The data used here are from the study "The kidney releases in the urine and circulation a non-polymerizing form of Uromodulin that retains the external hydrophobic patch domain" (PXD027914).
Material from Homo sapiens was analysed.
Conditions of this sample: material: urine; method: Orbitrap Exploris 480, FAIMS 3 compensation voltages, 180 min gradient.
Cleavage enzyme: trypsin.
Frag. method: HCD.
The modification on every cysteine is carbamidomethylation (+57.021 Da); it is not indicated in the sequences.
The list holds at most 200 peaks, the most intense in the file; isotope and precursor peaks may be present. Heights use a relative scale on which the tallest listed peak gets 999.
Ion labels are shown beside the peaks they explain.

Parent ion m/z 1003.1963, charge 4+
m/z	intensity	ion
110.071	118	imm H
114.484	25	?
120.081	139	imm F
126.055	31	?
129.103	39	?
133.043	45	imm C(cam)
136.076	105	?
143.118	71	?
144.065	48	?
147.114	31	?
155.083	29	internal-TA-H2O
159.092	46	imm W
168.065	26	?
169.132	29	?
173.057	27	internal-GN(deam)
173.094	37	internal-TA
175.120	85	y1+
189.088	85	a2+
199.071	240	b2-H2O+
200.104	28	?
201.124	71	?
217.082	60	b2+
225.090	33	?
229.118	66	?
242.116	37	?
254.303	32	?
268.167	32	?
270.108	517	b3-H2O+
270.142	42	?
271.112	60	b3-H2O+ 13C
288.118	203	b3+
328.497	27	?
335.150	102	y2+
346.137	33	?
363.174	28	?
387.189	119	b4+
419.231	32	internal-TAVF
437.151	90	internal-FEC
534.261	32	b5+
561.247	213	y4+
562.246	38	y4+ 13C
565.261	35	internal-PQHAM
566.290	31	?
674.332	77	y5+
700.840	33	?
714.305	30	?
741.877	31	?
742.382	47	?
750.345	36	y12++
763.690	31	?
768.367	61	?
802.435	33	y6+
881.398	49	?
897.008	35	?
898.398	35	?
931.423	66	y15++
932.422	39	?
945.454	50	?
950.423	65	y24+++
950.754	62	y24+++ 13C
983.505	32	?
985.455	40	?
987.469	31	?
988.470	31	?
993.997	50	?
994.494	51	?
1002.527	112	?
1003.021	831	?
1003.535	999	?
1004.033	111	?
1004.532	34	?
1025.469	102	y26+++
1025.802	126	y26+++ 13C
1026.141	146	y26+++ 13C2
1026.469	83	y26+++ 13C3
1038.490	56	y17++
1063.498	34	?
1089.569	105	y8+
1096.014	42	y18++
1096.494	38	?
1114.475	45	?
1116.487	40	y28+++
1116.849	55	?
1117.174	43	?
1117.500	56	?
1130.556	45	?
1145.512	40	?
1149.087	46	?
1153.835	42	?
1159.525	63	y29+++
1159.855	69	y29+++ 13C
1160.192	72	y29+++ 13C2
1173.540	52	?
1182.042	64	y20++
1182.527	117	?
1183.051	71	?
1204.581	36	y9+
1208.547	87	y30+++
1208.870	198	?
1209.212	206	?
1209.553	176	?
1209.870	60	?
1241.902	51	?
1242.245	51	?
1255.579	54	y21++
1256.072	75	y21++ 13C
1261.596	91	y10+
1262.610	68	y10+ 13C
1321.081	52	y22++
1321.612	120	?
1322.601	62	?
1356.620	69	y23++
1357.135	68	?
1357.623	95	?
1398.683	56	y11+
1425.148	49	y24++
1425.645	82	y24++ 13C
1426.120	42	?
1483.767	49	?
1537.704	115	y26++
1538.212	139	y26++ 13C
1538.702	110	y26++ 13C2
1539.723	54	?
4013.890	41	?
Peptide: DTAVFECLPQHAMFGN(deam)DTITCTTHGN(deam)WTKLPECR
Probability correct: 90%
Chemical formula: C171H257N47O57S4; Calculated monoisotopic mass: 4008.7539 Da; Share of listed intensity explained: 46%; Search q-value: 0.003; Protein: Beta-2-glycoprotein 1 (APOH, P02749); Residues: 168-201; Organism: Homo sapiens; Residues whose order the peaks leave open: D1-T2, C7-L8, P9-Q10, G15-N16, T18-I19, T20-T22, W27-T28, P31-E32